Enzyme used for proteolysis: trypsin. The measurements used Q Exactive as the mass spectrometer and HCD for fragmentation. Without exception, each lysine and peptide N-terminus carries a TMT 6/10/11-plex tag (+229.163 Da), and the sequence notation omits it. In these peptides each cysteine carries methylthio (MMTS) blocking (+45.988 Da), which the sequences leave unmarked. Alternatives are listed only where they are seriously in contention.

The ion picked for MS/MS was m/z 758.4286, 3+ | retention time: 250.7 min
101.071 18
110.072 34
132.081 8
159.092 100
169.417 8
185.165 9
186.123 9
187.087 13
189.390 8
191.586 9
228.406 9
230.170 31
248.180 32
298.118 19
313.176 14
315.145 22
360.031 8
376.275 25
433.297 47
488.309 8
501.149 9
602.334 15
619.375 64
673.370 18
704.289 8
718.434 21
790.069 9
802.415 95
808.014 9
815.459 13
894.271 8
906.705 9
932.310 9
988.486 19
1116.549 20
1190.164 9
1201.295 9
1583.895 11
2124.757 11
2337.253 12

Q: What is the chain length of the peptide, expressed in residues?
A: It has 16 residues.

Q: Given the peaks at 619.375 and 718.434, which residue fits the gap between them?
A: With a residue mass of 99.068, valine (V) matches the gap of 99.059.

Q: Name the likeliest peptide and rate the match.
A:
1) GLSDAEWQLVLNVWGK | 99%

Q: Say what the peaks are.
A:
* 101.071 = Imm-Q
* 159.092 = Imm-W
* 230.170 = cleaved tag
* 315.145 = internal WQ
* 376.275 = y1
* 433.297 = y2
* 602.334 = b4
* 619.375 = y3
* 673.370 = b5
* 718.434 = y4
* 802.415 = b6
* 815.459 = y5-NH3
* 988.486 = b7
* 1116.549 = b8

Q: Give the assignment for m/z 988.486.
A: m/z 988.486 represents b7, namely the first 7 residues (GLSDAEW), charge 1+.

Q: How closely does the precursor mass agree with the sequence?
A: The error is +0.8 ppm relative to the theoretical m/z of 758.4280.

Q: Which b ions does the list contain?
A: b4, b5, b6, b7 and b8.

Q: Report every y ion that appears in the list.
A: y1, y2, y3 and y4.